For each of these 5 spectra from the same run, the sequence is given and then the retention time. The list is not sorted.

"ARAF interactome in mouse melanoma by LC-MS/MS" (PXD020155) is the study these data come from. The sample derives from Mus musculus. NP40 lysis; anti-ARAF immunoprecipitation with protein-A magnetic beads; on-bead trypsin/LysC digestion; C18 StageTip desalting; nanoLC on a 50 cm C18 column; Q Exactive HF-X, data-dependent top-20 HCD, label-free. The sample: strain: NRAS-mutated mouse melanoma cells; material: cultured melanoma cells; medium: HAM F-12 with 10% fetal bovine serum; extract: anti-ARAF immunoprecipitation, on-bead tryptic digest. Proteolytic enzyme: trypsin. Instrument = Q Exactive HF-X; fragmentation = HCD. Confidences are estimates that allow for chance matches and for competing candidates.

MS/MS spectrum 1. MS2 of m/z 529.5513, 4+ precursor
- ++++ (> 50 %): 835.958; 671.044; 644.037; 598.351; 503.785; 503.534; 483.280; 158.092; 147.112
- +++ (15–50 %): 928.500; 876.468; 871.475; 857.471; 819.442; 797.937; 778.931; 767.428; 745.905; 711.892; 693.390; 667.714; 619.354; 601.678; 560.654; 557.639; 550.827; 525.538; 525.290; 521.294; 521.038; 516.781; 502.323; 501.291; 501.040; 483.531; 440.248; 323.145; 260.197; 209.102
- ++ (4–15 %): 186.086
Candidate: NAHLVSLRRFLDTAFNLK
Match confidence: high, 99%
Next best: none close
Peak labels:
  147.112 y1
  158.092 a2
  186.086 b2
  260.197 y2
  323.145 b3
  483.280 y16 4+
  483.531 y16 4+ M+1
  501.040 y17 4+
  501.291 y17 4+ M+1
  525.290 prec-NH3 4+
  525.538 prec-NH3 4+ M+1
  560.654 y14 3+
  598.351 y15 3+
  644.037 y16 3+
  667.714 y17 3+
  693.390 y6
  711.892 b12 2+
  797.937 b14 2+
  871.475 b15 2+
  928.500 b16 2+
tR = 73.6 min

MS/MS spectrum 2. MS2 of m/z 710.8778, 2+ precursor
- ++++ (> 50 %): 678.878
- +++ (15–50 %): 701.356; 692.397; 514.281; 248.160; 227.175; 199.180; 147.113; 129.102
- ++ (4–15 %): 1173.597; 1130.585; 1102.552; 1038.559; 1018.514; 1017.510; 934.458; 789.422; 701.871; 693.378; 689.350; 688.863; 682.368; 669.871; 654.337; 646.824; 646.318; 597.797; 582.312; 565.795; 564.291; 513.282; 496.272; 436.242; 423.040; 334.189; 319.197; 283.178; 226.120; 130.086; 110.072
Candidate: LLLM[Oxidation]SRNEEATK
Match confidence: high, 99%
Next best: none close
Peak labels:
  129.102 y1-H2O
  130.086 y1-NH3
  147.113 y1
  199.180 a2
  227.175 b2
  248.160 y2
  319.197 y3
  565.795 y10-CH4SO 2+
  597.797 y10 2+
  654.337 y11 2+
  678.878 prec-CH4SO 2+
  701.871 prec-H2O 2+
  934.458 y8
  1038.559 b9-CH4SO
  1102.552 b9
  1130.585 y10-CH4SO
  1173.597 b10
tR = 29.7 min

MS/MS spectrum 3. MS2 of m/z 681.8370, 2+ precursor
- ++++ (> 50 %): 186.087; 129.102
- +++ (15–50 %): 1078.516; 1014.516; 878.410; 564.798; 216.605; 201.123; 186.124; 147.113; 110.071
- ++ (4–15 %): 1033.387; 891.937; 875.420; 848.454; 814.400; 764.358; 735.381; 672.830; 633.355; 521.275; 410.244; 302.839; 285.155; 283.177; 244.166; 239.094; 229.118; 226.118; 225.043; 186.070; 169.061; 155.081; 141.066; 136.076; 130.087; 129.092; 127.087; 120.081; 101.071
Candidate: ANVSINNENLM[Oxidation]K
Match confidence: high, 99%
Next best: none close
Peak labels:
  129.102 y1-H2O
  130.087 y1-NH3
  147.113 y1
  169.061 b2-NH3
  186.087 b2
  285.155 b3
  521.275 y4
  672.830 prec-H2O 2+
  764.358 y6
  814.400 y7-CH4SO
  878.410 y7
  1014.516 y9-CH4SO
  1078.516 y9
tR = 36.5 min

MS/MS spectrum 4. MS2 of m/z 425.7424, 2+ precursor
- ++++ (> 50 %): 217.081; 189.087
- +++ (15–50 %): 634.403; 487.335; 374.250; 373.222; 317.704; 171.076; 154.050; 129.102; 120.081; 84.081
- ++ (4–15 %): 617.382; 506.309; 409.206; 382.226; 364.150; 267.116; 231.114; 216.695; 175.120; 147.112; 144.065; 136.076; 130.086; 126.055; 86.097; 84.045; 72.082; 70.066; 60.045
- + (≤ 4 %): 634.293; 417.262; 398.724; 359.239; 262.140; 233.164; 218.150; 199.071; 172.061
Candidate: SEFIRAK
Match confidence: high, 99%
Next best: none close
Peak labels:
  60.045 a1
  84.045 imm(E-H2O)
  84.081 imm(K-NH3)
  86.097 imm(L/I)
  120.081 imm(F)
  129.102 y1-H2O
  130.086 y1-NH3
  147.112 y1
  189.087 a2
  199.071 b2-H2O
  217.081 b2
  218.150 y2
  317.704 y5 2+
  364.150 b3
  373.222 y6-H2O 2+
  374.250 y3
  382.226 y6 2+
  417.262 internal FIR
  487.335 y4
  634.403 y5
tR = 22.5 min

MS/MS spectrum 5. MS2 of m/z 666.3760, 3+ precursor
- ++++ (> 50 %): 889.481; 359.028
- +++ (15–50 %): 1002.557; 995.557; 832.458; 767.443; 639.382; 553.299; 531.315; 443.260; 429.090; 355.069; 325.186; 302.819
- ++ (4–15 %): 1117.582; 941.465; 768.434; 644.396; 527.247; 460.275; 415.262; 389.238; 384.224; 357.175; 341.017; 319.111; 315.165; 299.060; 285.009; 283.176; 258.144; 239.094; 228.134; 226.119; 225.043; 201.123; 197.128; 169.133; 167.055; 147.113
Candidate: KSQVPVQLDLGGMLAALEK
Match confidence: high, 99%
Next best: none close
Peak labels:
  147.113 y1
  169.133 internal VP-CO
  197.128 internal VP
  228.134 internal QV
  258.144 y2-H2O
  315.165 internal SQV
  325.186 internal QVP
  357.175 internal QLD
  384.224 b7 2+
  389.238 y3
  443.260 b4
  460.275 y4
  531.315 y5
  553.299 internal PVQLD
  639.382 b6
  644.396 y6
  767.443 b7
  832.458 y8
  889.481 y9
  995.557 b9
  1002.557 y10
  1117.582 y11
tR = 88.9 min